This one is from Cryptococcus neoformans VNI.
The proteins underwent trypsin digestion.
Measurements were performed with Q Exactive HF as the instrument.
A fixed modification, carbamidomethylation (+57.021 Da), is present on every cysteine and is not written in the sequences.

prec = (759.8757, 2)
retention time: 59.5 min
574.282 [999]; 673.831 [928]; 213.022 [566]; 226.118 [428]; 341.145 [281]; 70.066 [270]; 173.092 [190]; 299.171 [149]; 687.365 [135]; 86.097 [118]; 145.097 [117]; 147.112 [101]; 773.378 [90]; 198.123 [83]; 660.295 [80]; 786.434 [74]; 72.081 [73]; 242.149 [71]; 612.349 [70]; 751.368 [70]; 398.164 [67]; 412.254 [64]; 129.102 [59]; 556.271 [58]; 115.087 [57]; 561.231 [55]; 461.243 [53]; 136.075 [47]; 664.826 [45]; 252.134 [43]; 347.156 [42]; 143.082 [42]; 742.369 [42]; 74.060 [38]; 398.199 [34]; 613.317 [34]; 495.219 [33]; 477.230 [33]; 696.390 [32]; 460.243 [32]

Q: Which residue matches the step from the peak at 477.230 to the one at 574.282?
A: A difference of 97.052 is observed; it matches proline (P), residue mass 97.053.

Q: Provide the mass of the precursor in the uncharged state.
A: Multiplying (m/z − 1.00728) by 2 gives a neutral mass of 1517.737 Da.

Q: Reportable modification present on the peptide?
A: The answer is no.

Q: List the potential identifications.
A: ATPQDGYVIPGTGDK
Match confidence: 0.99
Other contenders: -

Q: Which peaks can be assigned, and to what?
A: P immonium = 70.066, V immonium = 72.081, T immonium = 74.060, L/I immonium = 86.097, y1-H2O = 129.102, Y immonium = 136.075, a2 = 145.097, y1 = 147.112, b2 = 173.092, internal PQ-CO = 198.123, internal PQ = 226.118, a3 = 242.149, b3-H2O = 252.134, internal PQD = 341.145, internal PQDG = 398.164, b4 = 398.199, y5 = 477.230, b5-H2O = 495.219, y6-H2O = 556.271, internal PQDGY = 561.231, y6 = 574.282, internal PQDGYV = 660.295, y13-H2O 2+ = 664.826, y13 2+ = 673.831, y7 = 687.365, y8 = 786.434

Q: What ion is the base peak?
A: Ion y6 is the peak at m/z 574.282: the last 6 residues (PGTGDK), charge 1+.

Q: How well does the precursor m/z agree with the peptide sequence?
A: That is an error of +0.4 ppm, since the calculated m/z is 759.8754.